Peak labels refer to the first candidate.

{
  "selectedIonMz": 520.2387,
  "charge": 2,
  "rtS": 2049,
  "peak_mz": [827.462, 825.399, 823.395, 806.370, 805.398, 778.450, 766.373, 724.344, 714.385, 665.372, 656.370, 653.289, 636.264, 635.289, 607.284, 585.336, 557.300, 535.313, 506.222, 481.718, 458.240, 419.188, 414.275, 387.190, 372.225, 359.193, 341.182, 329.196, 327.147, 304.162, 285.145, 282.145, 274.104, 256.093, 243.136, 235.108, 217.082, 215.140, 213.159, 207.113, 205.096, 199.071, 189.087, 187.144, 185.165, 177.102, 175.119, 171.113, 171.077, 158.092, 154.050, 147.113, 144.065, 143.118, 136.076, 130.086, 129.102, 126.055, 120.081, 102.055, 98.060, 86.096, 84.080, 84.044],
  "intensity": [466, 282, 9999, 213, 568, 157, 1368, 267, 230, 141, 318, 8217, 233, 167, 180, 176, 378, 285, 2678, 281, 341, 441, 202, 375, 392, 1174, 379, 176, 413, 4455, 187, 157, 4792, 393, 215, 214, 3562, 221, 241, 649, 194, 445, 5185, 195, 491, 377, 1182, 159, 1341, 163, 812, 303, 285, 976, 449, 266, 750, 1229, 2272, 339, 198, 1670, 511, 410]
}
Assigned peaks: 84.044 immonium E-H2O, 86.096 immonium L/I, 102.055 immonium E, 120.081 immonium F, 143.118 GL-CO internal, 158.092 y1-NH3, 171.113 GL internal, 175.119 y1, 189.087 a2, 199.071 b2-H2O, 207.113 FS-CO internal, 217.082 b2, 235.108 FS internal, 256.093 b3-H2O, 274.104 b3, 304.162 y2, 327.147 y5²⁺, 359.193 a4, 387.190 b4, 419.188 y3, 506.222 y4, 636.264 y5-NH3, 653.289 y5, 766.373 y6, 806.370 y7-NH3, 823.395 y7
Peptide: SEGLFSDER [0.99]
Chemical formula: C43H66N12O18
Mass error: +1.0 ppm
Intensity explained: 79%
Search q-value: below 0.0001
Source protein: Uncharacterized protein (KIW84_010786, A0A9D4YN09)
Position in protein: 169-177
Organism: Pisum sativum
Looks chimeric with: LKM(ox)EGSEIVVEGPR (3+, m/z 520.61): 329.196 y3, 458.240 y4, 557.300 y5, 656.370 y6

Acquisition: Derived from Lathyrus oleraceus. Experimental condition: material: chloroplast membrane fraction; extract: sucrose gradient membrane fraction, in-gel tryptic digest. Cleaved with trypsin. Acquisition instrument: Orbitrap Eclipse.